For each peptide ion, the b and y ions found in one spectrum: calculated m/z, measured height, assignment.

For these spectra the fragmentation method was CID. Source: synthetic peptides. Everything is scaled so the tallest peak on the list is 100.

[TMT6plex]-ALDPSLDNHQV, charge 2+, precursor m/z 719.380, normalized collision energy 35
246.1448 [1] y2
301.2073 [3] b1
383.2037 [2] y3
414.2914 [3] b2
497.2467 [9] y4
529.3184 [81] b3
596.8116 [20] b9^2+
612.2736 [3] y5
626.3711 [1] b4
660.8409 [100] b10^2+
713.4031 [2] b5
826.4872 [4] b6
909.4424 [50] y8
941.5141 [20] b7
1024.4694 [2] y9
1055.5570 [14] b8
1137.5535 [1] y10
1192.6160 [8] b9

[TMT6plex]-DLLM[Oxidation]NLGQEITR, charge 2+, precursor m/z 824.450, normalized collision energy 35
276.1666 [8] y2
345.1971 [82] b1
389.2507 [42] y3
458.2812 [54] b2
518.2933 [13] y4
571.3653 [83] b3
646.3519 [10] y5
703.3734 [69] y6
718.4007 [34] b4
816.4574 [100] y7
832.4436 [16] b5
930.5003 [39] y8
945.5276 [47] b6
1002.5491 [12] b7
1077.5358 [39] y9
1130.6077 [17] b8
1190.6198 [29] y10
1259.6503 [36] b9
1303.7039 [53] y11
1372.7344 [11] b10
1473.7821 [16] b11

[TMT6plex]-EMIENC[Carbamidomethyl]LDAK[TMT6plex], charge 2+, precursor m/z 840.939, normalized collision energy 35
359.2128 [20] b1
376.2757 [23] y1
418.2309 [1] y5^2+
447.3128 [100] y2
490.2533 [27] b2
539.7737 [1] y7^2+
562.3398 [14] y3
596.3157 [1] y8^2+
603.3373 [21] b3
661.8359 [1] y9^2+
675.4238 [14] y4
732.3799 [37] b4
846.4229 [6] b5
949.4974 [31] y6
1006.4535 [13] b6
1078.5400 [23] y7
1119.5376 [13] b7
1191.6241 [16] y8
1234.5646 [94] b8
1305.6017 [16] b9
1322.6646 [16] y9

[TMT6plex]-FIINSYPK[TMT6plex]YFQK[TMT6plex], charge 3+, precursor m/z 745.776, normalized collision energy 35
376.2757 [12] y1
377.2386 [22] b1
490.3227 [22] b2
504.3343 [8] y2
586.3656 [2] y5^2+
603.4067 [17] b3
634.8920 [100] y6^2+
651.4027 [19] y3
711.4315 [30] b8^2+
716.4236 [18] y7^2+
717.4497 [18] b4
759.9397 [13] y8^2+
792.9631 [19] b9^2+
804.4817 [17] b5
814.4661 [18] y4
816.9611 [35] y9^2+
866.4974 [8] b10^2+
873.5032 [46] y10^2+
930.0452 [48] y11^2+
967.5450 [17] b6
1171.7240 [3] y5
1268.7767 [17] y6
1431.8401 [1] y7
1518.8721 [1] y8

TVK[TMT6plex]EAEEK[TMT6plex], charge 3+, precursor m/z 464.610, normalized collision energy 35
201.1234 [17] b2
279.6943 [10] b3^2+
317.6841 [5] y3^2+
344.2156 [14] b4^2+
353.2027 [7] y4^2+
376.2757 [51] y1
379.7341 [28] b5^2+
417.7239 [5] y5^2+
444.2554 [20] b6^2+
505.3183 [85] y2
508.7767 [16] b7^2+
558.3813 [32] b3
596.3529 [90] y6^2+
634.3609 [100] y3
687.4238 [16] b4
705.3980 [20] y4
758.4610 [9] b5
834.4406 [2] y5

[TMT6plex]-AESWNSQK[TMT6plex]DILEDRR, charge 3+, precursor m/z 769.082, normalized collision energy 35
301.2073 [1] b1
331.2201 [9] y2
401.2325 [2] y6^2+
430.2499 [4] b2
446.2470 [1] y3
688.3737 [2] y5
695.3800 [4] b8^2+
701.4042 [1] y9^2+
703.3613 [2] b4
744.9202 [2] y10^2+
752.8934 [57] b9^2+
801.4577 [7] y6
801.9417 [3] y11^2+
809.4355 [6] b10^2+
817.4042 [2] b5
865.9775 [7] b11^2+
904.4362 [1] b6
916.4847 [3] y7
930.4988 [20] b12^2+
938.4974 [6] y13^2+
988.0123 [100] b13^2+
1003.0187 [2] y14^2+
1032.4948 [1] b7
1066.0629 [45] b14^2+
1504.7797 [3] b9

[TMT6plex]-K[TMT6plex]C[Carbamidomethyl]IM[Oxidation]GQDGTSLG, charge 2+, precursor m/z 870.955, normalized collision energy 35
587.4281 [12] b1
596.8328 [6] b6^2+
654.3463 [100] b7^2+
682.8570 [12] b8^2+
733.3808 [24] b9^2+
734.3315 [18] y8
776.8969 [47] b10^2+
833.4388 [53] b11^2+
1007.5782 [6] b4

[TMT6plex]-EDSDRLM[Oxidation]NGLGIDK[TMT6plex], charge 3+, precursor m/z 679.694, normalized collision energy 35
376.2757 [56] y1
416.7036 [11] b5^2+
473.2456 [11] b6^2+
474.2397 [33] b2
604.3867 [56] y3
661.4082 [56] y4
782.4218 [44] y12^2+
831.5137 [100] y6
832.3998 [22] b5